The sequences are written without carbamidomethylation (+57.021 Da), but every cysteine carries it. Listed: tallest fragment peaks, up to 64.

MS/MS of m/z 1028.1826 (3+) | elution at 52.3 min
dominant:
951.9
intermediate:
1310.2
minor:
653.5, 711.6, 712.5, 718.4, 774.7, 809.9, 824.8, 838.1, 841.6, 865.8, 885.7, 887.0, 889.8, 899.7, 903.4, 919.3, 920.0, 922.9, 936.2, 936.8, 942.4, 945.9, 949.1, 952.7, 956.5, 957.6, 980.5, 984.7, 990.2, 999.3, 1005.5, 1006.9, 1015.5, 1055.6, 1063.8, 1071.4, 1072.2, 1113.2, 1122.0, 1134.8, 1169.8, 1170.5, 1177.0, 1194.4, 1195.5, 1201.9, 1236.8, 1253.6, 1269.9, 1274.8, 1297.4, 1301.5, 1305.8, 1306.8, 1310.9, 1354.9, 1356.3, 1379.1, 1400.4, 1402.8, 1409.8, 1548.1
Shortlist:
#1 DDPHACYSTVFDKLKHLVDEPQNLIK | 0.90
Mods: only the fixed ones
Molecular formula: C137H212N36O43S
Calculated monoisotopic mass: 3081.5230 Da
Error: +1.0 ppm
Backbone bonds with an ion: 9 of 25
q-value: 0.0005
From protein: Albumin (ALB, P02769)
Location: 387-412
Species: Bos taurus
Stretches of unproven order: A5-C6, Y7-D12, K13-K15, H16-L17, E20-K26
Marked peaks: 841.6 y7+, 956.5 y8+, 1055.6 y9+, 1305.8 y11+, 838.1 y14++, 1194.4 y20++, 1310.2 y22++, 919.3 y23+++, 951.9 y24+++, 949.1 b16-H2O++, 1005.5 b17-H2O++, 945.9 y24-H2O+++ or y24-NH3+++

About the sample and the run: The specimen is from Staphylococcus aureus. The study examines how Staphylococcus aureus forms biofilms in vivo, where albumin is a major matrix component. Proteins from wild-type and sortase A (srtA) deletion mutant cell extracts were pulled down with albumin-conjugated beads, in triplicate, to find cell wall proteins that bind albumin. Sample details: genotype: srtA deletion; treatment: albumin bait; extract: albumin pull-down. Protease: trypsin. Fragmentation by CID; spectra measured on LTQ Orbitrap Elite. Fragments were measured at unit resolution, so match them within 0.5 m/z.